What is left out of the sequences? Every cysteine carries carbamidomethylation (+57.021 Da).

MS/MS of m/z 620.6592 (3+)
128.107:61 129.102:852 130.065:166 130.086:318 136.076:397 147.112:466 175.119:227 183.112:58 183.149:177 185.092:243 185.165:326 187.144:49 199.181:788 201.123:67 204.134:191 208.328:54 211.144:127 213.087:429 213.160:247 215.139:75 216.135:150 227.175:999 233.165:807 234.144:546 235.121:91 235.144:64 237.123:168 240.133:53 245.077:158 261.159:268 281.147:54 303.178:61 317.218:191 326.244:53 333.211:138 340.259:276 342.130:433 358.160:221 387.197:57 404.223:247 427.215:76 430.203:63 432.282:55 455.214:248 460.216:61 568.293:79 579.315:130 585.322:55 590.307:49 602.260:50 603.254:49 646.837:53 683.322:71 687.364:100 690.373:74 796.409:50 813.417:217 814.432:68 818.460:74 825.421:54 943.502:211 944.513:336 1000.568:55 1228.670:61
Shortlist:
- IPDEIIDM(ox)VKEEVVSK (prob. 0.99)
Modifications: oxidation on M8
Molecular formula: C81H138N18O29S
Precursor error: -2.2 ppm
Matched intensity: 35%
From protein: U6 snRNA-associated Sm-like protein LSm4 (LSM4, A0A674H193)
Species: Taeniopygia guttata
Neutral mass: 1858.956 Da
Residues whose order the peaks leave open: I1-P2, D3-E4, M8-V9
Fragment matches:
m/z 147.112: y1
m/z 234.144: y2
m/z 333.211: y3
m/z 432.282: y4
m/z 690.373: y6
m/z 818.460: y7
m/z 590.307: y10++
m/z 646.837: y11++
m/z 825.421: y14++
m/z 211.144: b2
m/z 455.214: b4
m/z 568.293: b5
m/z 796.409: b7
m/z 129.102: y1-H2O
m/z 130.086: y1-NH3
m/z 216.135: y2-H2O
m/z 1000.568: y9-CH4SO
m/z 1228.670: y11-CH4SO
m/z 183.149: a2
m/z 427.215: a4
m/z 342.130: internal PDE
m/z 358.160: internal DEI
m/z 683.322: internal PDEIID

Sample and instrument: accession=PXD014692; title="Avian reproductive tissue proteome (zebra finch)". Source species: Taeniopygia guttata. Experimental condition: run type: fraction series; extract: RIPA buffer protein extract, SDS-PAGE in-gel tryptic digest. Enzymatic digestion was performed using trypsin. Acquired on Q Exactive with HCD.